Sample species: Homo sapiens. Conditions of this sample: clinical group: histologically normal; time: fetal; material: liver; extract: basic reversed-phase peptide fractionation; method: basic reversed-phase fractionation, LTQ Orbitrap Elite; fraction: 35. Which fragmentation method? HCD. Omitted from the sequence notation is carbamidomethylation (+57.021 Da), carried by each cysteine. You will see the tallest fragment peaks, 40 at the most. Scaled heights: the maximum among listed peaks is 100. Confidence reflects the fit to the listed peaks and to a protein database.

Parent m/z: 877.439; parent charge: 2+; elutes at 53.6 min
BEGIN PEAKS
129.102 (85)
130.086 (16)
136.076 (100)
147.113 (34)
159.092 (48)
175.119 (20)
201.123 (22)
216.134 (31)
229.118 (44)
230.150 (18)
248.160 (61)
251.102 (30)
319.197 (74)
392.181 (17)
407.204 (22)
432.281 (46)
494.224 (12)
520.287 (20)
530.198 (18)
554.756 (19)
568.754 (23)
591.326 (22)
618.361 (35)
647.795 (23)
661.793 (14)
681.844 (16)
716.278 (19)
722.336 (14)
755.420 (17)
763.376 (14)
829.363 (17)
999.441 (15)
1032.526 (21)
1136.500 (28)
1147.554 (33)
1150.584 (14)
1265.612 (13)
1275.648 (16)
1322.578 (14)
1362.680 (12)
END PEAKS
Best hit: LDYSKDYNHWLATK (prob. 99%)
Elemental formula: C81H116N20O24; Monoisotopic mass: 1752.8471 Da; Bonds covered: 11 of 13; Order taken from the database: L1-D2, Y7-N8
Identified fragments: 147.113 (y1); 248.160 (y2); 319.197 (y3); 432.281 (y4); 618.361 (y5); 755.420 (y6); 1032.526 (y8); 1147.554 (y9); 1275.648 (y10); 1362.680 (y11); 681.844 (y11++); 763.376 (y12++); 229.118 (b2); 392.181 (b3); 722.336 (b6); 999.441 (b8); 1136.500 (b9); 568.754 (b9++); 1322.578 (b10); 661.793 (b10++); 129.102 (y1-H2O); 130.086 (y1-NH3); 230.150 (y2-H2O); 201.123 (a2); 216.134 (SK internal); 251.102 (YS internal); 494.224 (DYSK internal); 530.198 (DYNH internal); 136.076 (immonium Y); 159.092 (immonium W)